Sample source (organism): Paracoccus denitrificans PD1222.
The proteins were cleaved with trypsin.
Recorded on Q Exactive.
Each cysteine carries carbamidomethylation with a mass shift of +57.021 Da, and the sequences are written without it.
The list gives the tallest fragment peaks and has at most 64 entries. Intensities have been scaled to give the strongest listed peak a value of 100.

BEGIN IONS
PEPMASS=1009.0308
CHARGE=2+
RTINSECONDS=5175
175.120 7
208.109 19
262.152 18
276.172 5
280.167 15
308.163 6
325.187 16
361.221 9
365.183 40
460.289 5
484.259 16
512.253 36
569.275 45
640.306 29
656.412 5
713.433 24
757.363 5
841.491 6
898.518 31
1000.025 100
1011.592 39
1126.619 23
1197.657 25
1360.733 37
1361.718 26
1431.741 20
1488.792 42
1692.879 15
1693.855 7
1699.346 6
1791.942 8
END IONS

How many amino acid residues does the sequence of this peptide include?
It contains 20 residues.

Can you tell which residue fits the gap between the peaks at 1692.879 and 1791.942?
Spacing 99.063 -> valine (V), residue mass 99.068.

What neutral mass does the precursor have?
The calculation (m/z − 1.00728) × 2 returns 2016.047 Da.

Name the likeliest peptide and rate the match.
QPVGFGAYADLGQGPVVVSR (almost certain)

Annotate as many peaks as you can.
ion	m/z
y1	175.120
b2-H2O	208.109
y2	262.152
b3-NH3	308.163
b3	325.187
y3	361.221
b4-NH3	365.183
y4	460.289
b5-NH3	512.253
b6-NH3	569.275
b7-NH3	640.306
y6	656.412
y7	713.433
y8	841.491
y9	898.518
p-H2O(2+)	1000.025
y10	1011.592
y11	1126.619
y12	1197.657
y13	1360.733
y15	1488.792
y17	1692.879
y18	1791.942

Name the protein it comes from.
Aminodeoxychorismate synthase, subunit I (Pden_4435, A1BAF5), residues 166 to 185.

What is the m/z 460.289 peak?
The signal at m/z 460.289 corresponds to y4, namely the last 4 residues (VVSR), charge 1+.

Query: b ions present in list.
b3.

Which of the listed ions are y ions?
y1, y2, y3, y4, y6, y7, y8, y9, y10, y11, y12, y13, y15, y17 and y18.